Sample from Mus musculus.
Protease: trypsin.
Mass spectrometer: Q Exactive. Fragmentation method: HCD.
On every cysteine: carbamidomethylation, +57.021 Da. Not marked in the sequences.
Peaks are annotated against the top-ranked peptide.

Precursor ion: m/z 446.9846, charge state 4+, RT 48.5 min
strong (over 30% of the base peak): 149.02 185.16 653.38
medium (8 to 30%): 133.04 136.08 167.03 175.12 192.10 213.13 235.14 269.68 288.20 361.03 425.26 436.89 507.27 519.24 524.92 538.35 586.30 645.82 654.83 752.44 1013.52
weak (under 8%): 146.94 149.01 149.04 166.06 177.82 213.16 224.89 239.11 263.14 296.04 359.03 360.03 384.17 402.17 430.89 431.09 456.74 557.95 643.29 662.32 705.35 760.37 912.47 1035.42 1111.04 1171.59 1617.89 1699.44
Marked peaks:
y1 +R: 175.12
y2 +L: 288.20
y3 +H: 425.26
y3++: 213.13
y4 +L: 538.35
y4++: 269.68
y5 +D: 653.38
y6 +V: 752.44
y7 +C: 912.47
y7++: 456.74
y8 +T: 1013.52
y8++: 507.27
y10 +SA: 1171.59
y10++: 586.30
y11++ +H: 654.83
y11+++: 436.89
y12++ +T: 705.35
y13+++ +Y: 524.92
y14+++ +V: 557.95
b2 +LV: 213.16
y11-H2O++: 645.82
a2: 185.16
VY-CO internal: 235.14
TH internal: 239.11
VY internal: 263.14
YTH-H2O internal: 384.17
YTH internal: 402.17
Imm-C(cam): 133.04
Imm-Y: 136.08
Ranking: {"LVYTHSATCVDLHLR": 0.99}
Mass error: +3.0 ppm | Share of listed intensity explained: 61% | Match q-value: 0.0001 | Source protein: Carboxypeptidase Z (Cpz, Q8R4V4) | Neutral mass: 1783.909 Da